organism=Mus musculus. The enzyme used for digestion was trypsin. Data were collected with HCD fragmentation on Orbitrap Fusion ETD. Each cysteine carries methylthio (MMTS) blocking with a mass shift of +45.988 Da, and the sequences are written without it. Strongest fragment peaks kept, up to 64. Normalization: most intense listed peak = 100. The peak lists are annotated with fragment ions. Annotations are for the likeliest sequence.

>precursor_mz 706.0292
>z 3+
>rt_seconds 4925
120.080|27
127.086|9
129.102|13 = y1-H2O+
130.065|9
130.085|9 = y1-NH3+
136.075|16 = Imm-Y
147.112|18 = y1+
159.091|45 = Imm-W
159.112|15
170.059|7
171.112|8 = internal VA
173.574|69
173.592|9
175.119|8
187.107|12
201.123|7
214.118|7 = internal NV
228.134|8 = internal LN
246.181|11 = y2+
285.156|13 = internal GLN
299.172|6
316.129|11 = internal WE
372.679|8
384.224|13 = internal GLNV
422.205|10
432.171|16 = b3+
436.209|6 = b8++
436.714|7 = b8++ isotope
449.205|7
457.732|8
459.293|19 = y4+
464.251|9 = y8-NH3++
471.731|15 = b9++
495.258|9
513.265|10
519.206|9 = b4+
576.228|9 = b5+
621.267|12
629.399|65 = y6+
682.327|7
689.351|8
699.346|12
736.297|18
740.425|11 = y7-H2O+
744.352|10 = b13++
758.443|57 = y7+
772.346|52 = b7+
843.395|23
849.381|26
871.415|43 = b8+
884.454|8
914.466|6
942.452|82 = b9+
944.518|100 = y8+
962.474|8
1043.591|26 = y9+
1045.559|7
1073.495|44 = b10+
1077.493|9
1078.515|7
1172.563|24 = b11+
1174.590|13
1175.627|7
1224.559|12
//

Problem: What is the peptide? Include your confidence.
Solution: YMHSGPVVAMVWEGLNVVK
Match confidence: near certain, 99%